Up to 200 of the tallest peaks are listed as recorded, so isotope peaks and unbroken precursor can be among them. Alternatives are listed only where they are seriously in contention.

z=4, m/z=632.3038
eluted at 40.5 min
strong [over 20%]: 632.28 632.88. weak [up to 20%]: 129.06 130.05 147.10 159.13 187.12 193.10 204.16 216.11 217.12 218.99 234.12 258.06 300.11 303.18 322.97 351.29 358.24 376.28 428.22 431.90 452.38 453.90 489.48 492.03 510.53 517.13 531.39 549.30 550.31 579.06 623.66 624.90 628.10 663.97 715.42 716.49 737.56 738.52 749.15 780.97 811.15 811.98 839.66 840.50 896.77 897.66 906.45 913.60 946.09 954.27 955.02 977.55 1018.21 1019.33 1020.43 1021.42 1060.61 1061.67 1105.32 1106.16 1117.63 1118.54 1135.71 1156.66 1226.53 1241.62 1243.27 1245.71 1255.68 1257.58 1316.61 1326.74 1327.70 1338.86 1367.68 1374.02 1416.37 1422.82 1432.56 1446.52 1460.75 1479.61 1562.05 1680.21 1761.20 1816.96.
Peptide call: VSMSSQNDGFFAVHLKEGSEAASK (near certain)
Mods: none | Precursor mass error: +0.2 ppm | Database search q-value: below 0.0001
Assignments: 737.56 y14^2, 839.66 y16^2, 954.27 y18^2, 129.06 y1-18, 663.97 y13^2, 579.06 y11^2, 159.13 a2, 1061.67 y20^2, 147.10 y1, 1105.32 y21^2, 780.97 y22^3, 1019.33 y10, 510.53 y10^2, 187.12 b2, 896.77 y17^2, 216.11 y2-18, 1020.43 y10 M+1, 234.12 y2, 1018.21 y19^2, 1156.66 y11, 358.24 y4-18, 300.11 b3-18, 376.28 y4, 1255.68 y12, 1326.74 y13

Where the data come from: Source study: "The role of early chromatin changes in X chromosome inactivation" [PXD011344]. The sample is from Mus musculus. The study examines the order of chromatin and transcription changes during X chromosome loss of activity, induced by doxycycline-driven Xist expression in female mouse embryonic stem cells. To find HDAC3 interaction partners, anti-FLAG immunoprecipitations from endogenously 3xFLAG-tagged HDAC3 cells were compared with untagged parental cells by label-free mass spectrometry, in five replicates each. Recorded for this sample: strain: TX1072 female embryonic stem cell line or derived clone; material: embryonic stem cell nuclear extract; extract: anti-FLAG immunoprecipitation, on-bead digest. Proteins were digested with trypsin. The measurements used Orbitrap Fusion as the mass spectrometer and HCD for fragmentation. MS2 resolution: low (0.5 m/z tolerance).